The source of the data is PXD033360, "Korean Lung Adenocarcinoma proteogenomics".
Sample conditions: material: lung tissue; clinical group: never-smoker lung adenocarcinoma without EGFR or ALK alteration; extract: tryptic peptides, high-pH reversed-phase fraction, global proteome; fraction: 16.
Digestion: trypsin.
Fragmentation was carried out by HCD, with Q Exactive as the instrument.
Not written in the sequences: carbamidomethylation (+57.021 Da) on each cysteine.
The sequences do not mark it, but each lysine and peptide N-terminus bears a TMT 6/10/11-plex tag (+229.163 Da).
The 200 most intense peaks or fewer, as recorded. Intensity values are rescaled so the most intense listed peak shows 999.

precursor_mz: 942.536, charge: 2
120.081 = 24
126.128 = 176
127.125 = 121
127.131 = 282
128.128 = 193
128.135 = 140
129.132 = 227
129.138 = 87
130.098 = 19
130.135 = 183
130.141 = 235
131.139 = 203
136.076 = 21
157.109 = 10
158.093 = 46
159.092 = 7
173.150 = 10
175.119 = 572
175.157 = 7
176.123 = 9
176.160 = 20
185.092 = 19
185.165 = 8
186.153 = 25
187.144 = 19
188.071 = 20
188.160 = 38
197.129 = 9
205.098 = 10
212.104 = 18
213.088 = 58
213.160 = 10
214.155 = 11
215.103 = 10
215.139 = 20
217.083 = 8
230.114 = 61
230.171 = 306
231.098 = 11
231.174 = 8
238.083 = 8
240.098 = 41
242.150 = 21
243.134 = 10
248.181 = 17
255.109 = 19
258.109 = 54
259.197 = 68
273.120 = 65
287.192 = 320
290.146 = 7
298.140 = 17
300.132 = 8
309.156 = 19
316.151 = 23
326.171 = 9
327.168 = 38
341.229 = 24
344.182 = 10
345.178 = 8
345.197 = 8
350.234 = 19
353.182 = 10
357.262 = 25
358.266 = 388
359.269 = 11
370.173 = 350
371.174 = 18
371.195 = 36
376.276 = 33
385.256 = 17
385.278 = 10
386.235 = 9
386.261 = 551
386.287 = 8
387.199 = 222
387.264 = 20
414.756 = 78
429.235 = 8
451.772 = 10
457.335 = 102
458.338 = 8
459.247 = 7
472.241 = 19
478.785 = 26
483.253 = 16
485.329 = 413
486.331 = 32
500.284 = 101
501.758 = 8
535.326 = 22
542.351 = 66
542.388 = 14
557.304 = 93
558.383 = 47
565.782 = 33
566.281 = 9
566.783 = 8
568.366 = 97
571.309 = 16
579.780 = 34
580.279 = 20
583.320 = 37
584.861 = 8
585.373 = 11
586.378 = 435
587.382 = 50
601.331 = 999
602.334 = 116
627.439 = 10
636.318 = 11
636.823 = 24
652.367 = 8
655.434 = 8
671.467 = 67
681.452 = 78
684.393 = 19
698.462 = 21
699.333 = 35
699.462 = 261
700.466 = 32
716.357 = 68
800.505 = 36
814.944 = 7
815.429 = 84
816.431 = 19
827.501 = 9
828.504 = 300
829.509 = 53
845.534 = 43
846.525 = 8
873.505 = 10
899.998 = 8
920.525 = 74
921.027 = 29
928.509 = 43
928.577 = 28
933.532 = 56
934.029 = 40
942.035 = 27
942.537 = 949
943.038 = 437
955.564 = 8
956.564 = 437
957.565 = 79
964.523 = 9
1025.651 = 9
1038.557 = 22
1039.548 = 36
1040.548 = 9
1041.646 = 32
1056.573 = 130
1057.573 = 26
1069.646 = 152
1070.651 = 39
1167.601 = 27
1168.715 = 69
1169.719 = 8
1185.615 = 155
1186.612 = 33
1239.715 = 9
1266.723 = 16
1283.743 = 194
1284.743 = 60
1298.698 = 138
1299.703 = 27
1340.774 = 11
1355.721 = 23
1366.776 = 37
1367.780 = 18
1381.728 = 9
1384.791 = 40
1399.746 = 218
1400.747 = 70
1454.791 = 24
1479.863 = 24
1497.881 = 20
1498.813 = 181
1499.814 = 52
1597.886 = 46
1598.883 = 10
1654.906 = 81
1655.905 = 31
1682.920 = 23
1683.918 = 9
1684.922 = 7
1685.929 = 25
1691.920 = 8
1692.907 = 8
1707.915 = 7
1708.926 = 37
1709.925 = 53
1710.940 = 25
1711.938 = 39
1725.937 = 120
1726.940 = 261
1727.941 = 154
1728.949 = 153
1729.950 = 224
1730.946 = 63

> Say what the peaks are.
mz,ion
175.119,y1 +R
290.146,y2 +D
387.199,y3 +P
500.284,y4 +L
601.331,y5 +T
716.357,y6 +D
815.429,y7 +V
928.509,y8 +I
1056.573,y9 +Q
1185.615,y10 +E
1298.698,y11 +I
1399.746,y12 +T
1498.813,y13 +V
1597.886,y14 +V
287.192,b1 +G
386.261,b2 +V
485.329,b3 +V
586.378,b4 +T
699.462,b5 +I
828.504,b6 +E
956.564,b7 +Q
1069.646,b8 +I
1168.715,b9 +V
1283.743,b10 +D
1384.791,b11 +T
1497.881,b12 +L
157.109,y1-H2O
158.093,y1-NH3
273.120,y2-NH3
370.173,y3-NH3
483.253,y4-NH3
583.320,y5-H2O
699.333,y6-NH3
1038.557,y9-H2O
1039.548,y9-NH3
1167.601,y10-H2O
1381.728,y12-H2O
568.366,b4-H2O
681.452,b5-H2O
1266.723,b10-NH3
1366.776,b11-H2O
1479.863,b12-H2O
259.197,a1
358.266,a2
457.335,a3
558.383,a4
671.467,a5
800.505,a6
1041.646,a8
933.532,prec-H2O(2+)
942.537,prec(2+)
185.092,int PD-CO
185.165,int IV-CO
187.144,int TI-CO
197.129,int TI-H2O
213.088,int PD
213.160,int IV
214.155,int QI-CO
215.103,int VD
215.139,int TI
217.083,int DT
230.114,int EQ-CO
240.098,int EQ-H2O
242.150,int QI
243.134,int IE
258.109,int EQ
298.140,int VDT-H2O
316.151,int VDT
326.171,int LPD
344.182,int TIE
353.182,int IEQ-H2O
371.195,int IEQ
429.235,int IVDT
472.241,int TIEQ
230.171,tag ion
126.128,reporter ion
127.125,reporter ion
127.131,reporter ion
128.128,reporter ion
128.135,reporter ion
129.132,reporter ion
129.138,reporter ion
130.135,reporter ion
130.141,reporter ion
131.139,reporter ion
176.123,y1 isotope
231.174,tag ion isotope
359.269,a2 isotope
371.174,y3-NH3 isotope
387.264,b2 isotope
458.338,a3 isotope
486.331,b3 isotope
587.382,b4 isotope
602.334,y5 isotope
700.466,b5 isotope
816.431,y7 isotope
829.509,b6 isotope
934.029,prec-H2O(2+) isotope
943.038,prec(2+) isotope
957.565,b7 isotope
1040.548,y9-NH3 isotope
1057.573,y9 isotope
1070.651,b8 isotope
1169.719,b9 isotope
1186.612,y10 isotope
1284.743,b10 isotope
1299.703,y11 isotope
1367.780,b11-H2O isotope
1400.747,y12 isotope
1499.814,y13 isotope
1598.883,y14 isotope

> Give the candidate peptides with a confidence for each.
GVVTIEQIVDTLPDR (confidence 0.99)

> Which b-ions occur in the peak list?
b1, b2, b3, b4, b5, b6, b7, b8, b9, b10, b11 and b12.

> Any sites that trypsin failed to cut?
No site was missed.

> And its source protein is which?
Polyunsaturated fatty acid 5-lipoxygenase (ALOX5, P09917), residues 581 to 595.

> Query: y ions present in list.
y1, y2, y3, y4, y5, y6, y7, y8, y9, y10, y11, y12, y13 and y14.